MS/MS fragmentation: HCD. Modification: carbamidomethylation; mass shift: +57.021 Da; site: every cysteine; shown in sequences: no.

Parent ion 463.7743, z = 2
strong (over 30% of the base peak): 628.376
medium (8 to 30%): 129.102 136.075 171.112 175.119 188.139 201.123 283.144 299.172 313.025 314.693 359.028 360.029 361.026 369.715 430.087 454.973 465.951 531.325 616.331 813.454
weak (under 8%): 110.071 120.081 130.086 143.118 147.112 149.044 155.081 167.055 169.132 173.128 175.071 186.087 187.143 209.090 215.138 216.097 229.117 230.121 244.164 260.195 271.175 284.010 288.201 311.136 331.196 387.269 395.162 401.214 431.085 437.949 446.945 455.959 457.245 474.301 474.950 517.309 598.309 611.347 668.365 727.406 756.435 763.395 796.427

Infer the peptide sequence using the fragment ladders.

Precursor at m/z 463.7743 and 2+, hence neutral mass 925.534 Da.

y series read C-terminus first; origin at water plus a proton (19.018):
y1 175.119: +156.101 = R
y2 288.201: +113.082 = L/I
y3 387.269: +99.068 = V
y4 474.301: +87.032 = S
y5 531.325: +57.024 = G
y6 628.376: +97.051 = P
y7 756.435: +128.059 = Q
y8 813.454: +57.019 = G
Intact peptide (MH+) less the final y ion: 113.09 = L/I

b ladder, read from the N-terminal end, beginning with a proton (1.007):
b2 171.112: +170.105 = a gap that fits A + V, or G + L/I (order open)
b3 299.172: +128.060 = Q

Calculated mass 925.535 Da; matched peptide LGQPGSVLR. The mass differences alone cannot distinguish L from I.

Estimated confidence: firm
Annotated peaks:
ion	m/z
a2+	143.118
int. PG	155.081
b2+	171.112
y1+	175.119
int. GQ	186.087
a3+	271.175
y2+	288.201
b3+	299.172
y6++	314.693
y7-H2O++	369.715
y3+	387.269
y4+	474.301
y5+	531.325
y6-NH3+	611.347
y6+	628.376
y7+	756.435
y8-NH3+	796.427
y8+	813.454